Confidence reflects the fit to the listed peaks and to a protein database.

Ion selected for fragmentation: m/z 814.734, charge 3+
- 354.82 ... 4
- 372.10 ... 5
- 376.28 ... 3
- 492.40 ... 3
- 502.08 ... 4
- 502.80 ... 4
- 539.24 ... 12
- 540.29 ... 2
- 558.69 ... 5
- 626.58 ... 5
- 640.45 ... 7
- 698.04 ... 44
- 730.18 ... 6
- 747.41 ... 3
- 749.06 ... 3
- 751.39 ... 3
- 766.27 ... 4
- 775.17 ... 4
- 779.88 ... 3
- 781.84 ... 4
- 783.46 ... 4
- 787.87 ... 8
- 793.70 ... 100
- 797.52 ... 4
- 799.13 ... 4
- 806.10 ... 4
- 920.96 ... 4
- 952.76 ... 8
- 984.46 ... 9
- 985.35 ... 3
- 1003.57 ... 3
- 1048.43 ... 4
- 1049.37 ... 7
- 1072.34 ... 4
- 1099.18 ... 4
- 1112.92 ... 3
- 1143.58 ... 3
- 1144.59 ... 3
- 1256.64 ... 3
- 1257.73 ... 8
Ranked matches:
- [+229.1629]-RDFVQQLYDSM[+15.9949]C[+57.0215]DYK[+229.1629] (near certain, 99%)
Modified residues: a TMT 6/10/11-plex tag on the N-terminus, oxidation on M11, carbamidomethylation on C12 and a TMT 6/10/11-plex tag on K15
Chemical formula: C101[13C]8H166N24[15N]2O33S2
Matched intensity: 25%
Cleavages seen: 6 of 14
Species: Paratrimastix pyriformis
Observed mass: 2441.180 Da
Stretches of unproven order: R1-V4, L7-Y8, S10-D13
Assigned peaks: y1 = 376.28, y2 = 539.24, y6 = 1048.43, b4 = 747.41, b6 = 1003.57, b8^2 = 640.45, b9^2 = 698.04, y2 isotope = 540.29

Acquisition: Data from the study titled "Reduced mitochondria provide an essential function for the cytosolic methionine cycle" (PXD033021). organism=Paratrimastix pyriformis. The protease used was trypsin. Data were collected with CID fragmentation on Orbitrap Fusion. MS2 resolution: low (0.5 m/z tolerance).